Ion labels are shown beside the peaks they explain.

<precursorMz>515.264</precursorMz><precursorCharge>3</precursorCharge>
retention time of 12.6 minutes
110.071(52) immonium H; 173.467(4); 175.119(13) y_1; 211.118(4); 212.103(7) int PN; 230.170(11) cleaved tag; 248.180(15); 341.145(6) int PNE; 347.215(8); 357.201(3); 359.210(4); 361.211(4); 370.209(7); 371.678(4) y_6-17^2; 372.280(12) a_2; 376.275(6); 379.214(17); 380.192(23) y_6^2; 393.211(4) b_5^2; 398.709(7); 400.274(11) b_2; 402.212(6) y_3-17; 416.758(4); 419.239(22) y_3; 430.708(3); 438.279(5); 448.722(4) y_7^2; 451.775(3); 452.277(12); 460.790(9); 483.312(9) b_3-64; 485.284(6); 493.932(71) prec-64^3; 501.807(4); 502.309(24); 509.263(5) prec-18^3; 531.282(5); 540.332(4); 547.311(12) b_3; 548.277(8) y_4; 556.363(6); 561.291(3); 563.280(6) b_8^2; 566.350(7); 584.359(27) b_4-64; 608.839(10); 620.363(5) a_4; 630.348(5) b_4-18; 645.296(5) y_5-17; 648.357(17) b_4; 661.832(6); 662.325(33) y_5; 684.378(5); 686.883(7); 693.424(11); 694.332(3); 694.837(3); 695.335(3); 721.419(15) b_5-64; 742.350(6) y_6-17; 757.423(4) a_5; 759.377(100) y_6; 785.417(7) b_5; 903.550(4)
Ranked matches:
1. (tmt)-GIM(ox)THPNEPFR	90%
Share of listed intensity explained: 69%; Backbone bonds with an ion: 8 of 10

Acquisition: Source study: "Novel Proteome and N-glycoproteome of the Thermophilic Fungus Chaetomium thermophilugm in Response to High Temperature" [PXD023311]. Origin (species): Thermochaetoides thermophila. Recorded for this sample: strain: CGMCC 3.17990; material: mycelium; medium: CCM medium; time: 3 days growth; temperature: 30, 50 and 55 °C mixed in one TMT set; fraction: 10. Proteins were digested with trypsin. Spectra were acquired by HCD fragmentation; the instrument was Q Exactive Plus.